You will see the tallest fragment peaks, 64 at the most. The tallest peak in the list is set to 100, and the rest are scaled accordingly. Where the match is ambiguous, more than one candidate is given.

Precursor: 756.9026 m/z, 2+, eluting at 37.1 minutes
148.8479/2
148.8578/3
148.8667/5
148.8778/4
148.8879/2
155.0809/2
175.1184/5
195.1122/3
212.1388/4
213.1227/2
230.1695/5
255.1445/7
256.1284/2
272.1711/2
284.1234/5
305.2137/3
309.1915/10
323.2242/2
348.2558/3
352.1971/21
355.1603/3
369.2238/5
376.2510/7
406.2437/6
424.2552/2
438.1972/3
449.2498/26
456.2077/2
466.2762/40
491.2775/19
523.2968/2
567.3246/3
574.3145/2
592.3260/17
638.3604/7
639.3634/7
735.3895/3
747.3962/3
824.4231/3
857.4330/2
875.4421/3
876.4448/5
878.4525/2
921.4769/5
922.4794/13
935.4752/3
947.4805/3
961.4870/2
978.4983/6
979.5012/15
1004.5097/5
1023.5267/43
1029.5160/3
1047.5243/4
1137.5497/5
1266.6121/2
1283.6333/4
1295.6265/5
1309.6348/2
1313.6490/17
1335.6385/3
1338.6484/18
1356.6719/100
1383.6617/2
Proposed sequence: (tmtpro)-ADTPGEATPPPR (secure)
Chemical formula: C59[13C]7H106N16[15N]2O22; Monoisotopic mass: 1511.7905 Da; Mass error: +0.1 ppm; Share of listed intensity explained: 40%; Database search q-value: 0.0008; Organism: Mus musculus; Order not shown by the fragments: G5-E6
Peak annotations: 175.12 = y1; 255.14 = y2-17; 256.13 = internal-TPG; 272.17 = y2; 284.12 = internal-PGE; 305.21 = cleaved tag; 348.26 = a1; 352.20 = y3-17; 355.16 = internal-PGEA; 369.22 = y3; 376.25 = b1; 449.25 = y4-17; 456.21 = internal-PGEAT; 466.28 = y4; 491.28 = b2; 567.32 = y5; 574.31 = b3-18; 592.33 = b3; 638.36 = y6; 824.42 = y8; 857.43 = b6-18; 875.44 = b6; 921.48 = y9; 1004.51 = y10-18; 1029.52 = b8-18; 1047.52 = b8; 1137.55 = y11

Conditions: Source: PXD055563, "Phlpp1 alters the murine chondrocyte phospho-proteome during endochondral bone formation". The sample under study is from Mus musculus. Experimental condition: material: chondrocytes; extract: total protein (unenriched); fraction: 09. The proteins had been digested by trypsin. MS used: Orbitrap Fusion Lumos.